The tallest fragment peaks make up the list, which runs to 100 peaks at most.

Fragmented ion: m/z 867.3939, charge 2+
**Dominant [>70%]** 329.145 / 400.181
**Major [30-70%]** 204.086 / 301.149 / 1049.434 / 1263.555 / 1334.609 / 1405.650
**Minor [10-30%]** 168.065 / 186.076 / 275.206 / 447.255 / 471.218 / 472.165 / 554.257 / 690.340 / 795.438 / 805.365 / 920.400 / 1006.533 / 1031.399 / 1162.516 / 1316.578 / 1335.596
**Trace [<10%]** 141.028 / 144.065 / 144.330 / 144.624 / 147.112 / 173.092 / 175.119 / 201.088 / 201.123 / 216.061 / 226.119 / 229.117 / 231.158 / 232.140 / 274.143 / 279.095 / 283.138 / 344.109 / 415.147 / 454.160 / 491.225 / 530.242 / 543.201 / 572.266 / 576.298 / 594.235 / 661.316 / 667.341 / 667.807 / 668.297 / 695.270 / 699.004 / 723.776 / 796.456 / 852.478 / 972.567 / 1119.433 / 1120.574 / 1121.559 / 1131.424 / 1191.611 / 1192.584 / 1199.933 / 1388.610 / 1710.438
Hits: {"[Carbamyl]-GDIAATLEDDNEGDKK": "90%"}
Elemental formula: C69H112N20O32
Monoisotopic mass: 1732.7752 Da
Error: -1.1 ppm
Intensity explained: 64%
Bonds covered: 13 of 15
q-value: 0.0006
Neutral mass: 1732.773 Da
Peak annotations:
147.11: y1
275.21: y2
447.26: y4
576.30: y5
690.34: y6
805.37: y7
920.40: y8
1049.43: y9
1162.52: y10
1263.56: y11
1334.61: y12
667.81: y12 2+
1405.65: y13
216.06: b2
329.15: b3
400.18: b4
471.22: b5
572.27: b6
1388.61: y13-NH3
554.26: b6-H2O
667.34: b7-H2O
301.15: a3
173.09: AT internal
201.12: DI-CO internal
229.12: DI internal

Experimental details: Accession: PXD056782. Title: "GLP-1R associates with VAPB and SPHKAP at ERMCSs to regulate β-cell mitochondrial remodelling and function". The sample was sourced from Rattus norvegicus. The proteins underwent trypsin digestion. Instrument: Q Exactive; fragmentation: HCD.